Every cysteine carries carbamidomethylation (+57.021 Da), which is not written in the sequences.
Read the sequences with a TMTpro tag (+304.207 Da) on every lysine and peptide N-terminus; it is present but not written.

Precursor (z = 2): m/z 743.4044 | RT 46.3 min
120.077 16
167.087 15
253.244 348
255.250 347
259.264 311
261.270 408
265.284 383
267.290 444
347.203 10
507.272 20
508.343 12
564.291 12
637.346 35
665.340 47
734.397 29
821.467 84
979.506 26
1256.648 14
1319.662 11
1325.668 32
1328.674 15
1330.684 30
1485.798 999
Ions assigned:
- 1485.798: prec+
- 821.467: y5+
- 665.340: b4+
- 637.346: a4+
- 734.397: prec-H2O++
- 507.272: b2+
- 564.291: b3+
- 508.343: y2+
Interpretation: SDGTPSEGK
Confidence: fairly high
Calculated monoisotopic mass: 1484.7968 Da
Error: -1.7 ppm
Bonds covered: 4 of 8
Residues the ladder does not order: S1-D2, P5-E7, G8-K9

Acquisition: organism=Cricetulus griseus. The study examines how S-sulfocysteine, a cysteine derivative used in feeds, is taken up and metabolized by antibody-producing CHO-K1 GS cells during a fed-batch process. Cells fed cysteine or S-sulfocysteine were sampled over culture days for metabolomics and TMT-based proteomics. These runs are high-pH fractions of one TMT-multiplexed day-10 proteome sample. Sample details: run type: fraction series; strain: CHO-K1 GS; material: cells; extract: tryptic peptides, high pH reversed-phase fraction; fraction: fraction 1. The digesting enzyme was trypsin. The data come from timsTOF Pro.